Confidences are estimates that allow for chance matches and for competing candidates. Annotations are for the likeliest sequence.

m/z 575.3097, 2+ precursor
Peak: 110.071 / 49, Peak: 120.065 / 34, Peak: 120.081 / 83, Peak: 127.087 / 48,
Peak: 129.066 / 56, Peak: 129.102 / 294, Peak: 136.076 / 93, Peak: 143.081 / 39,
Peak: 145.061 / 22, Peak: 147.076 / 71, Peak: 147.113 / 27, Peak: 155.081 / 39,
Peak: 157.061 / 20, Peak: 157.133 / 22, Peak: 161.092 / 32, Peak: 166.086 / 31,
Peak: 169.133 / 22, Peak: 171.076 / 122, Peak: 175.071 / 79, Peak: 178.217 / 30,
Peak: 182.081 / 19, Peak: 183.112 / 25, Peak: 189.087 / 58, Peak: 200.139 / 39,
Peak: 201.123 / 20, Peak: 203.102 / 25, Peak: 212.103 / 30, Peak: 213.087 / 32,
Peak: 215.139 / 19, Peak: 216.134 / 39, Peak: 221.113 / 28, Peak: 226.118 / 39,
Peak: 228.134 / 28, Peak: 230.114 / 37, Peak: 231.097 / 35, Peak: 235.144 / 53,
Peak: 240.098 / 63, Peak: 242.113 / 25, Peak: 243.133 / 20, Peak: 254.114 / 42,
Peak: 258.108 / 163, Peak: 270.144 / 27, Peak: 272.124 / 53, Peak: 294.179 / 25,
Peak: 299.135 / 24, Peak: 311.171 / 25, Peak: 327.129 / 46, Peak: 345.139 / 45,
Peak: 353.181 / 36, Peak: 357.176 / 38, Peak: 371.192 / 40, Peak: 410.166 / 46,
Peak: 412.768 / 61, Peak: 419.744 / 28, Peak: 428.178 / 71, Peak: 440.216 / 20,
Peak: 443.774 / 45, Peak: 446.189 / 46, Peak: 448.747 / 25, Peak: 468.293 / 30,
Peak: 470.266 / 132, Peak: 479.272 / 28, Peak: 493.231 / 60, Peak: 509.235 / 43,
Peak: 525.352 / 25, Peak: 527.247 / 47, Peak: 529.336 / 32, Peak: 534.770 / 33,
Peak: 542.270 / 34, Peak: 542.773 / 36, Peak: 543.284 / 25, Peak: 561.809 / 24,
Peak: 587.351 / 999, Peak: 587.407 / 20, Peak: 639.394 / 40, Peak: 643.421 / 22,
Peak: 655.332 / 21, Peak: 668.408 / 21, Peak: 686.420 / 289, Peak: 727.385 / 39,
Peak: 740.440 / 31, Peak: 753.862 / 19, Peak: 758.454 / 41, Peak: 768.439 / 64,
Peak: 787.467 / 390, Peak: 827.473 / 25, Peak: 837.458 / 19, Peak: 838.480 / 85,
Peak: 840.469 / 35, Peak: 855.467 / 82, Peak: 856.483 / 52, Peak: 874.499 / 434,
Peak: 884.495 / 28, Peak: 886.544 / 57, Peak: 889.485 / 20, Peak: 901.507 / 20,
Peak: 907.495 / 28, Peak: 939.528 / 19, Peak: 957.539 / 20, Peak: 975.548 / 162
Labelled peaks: 120.065: y1, 147.076: a2, 157.061: b2-H2O, 161.092: ST-CO internal, 171.076: ST-H2O internal, 175.071: b2, 183.112: TV-H2O internal, 189.087: ST internal, 201.123: TV internal, 203.102: y2-H2O, 215.139: IT internal, 221.113: y2, 258.108: b3-H2O, 294.179: y5^2, 345.139: b4-H2O, 446.189: b5-H2O, 468.293: PRIT internal, 479.272: y9-H2O^2, 587.351: y5, 668.408: y6-H2O, 686.420: y6, 787.467: y7, 856.483: y8-H2O, 874.499: y8, 957.539: y9-H2O, 975.548: y9
Putative peptide: SSTSTVPRITT, 99%
Elemental formula: C47H84N14O19
Theoretical neutral mass: 1148.6037 Da
Intensity explained: 51%
Species: Homo sapiens
Observed mass: 1148.605 Da

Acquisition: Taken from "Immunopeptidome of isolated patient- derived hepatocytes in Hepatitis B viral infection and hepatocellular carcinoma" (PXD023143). This one is from Homo sapiens. Sample conditions: extract: HLA-I bound peptides (immunoprecipitation). Enzyme: none (no digestion step). Fragmentation was carried out by HCD, with Orbitrap Fusion Lumos as the instrument.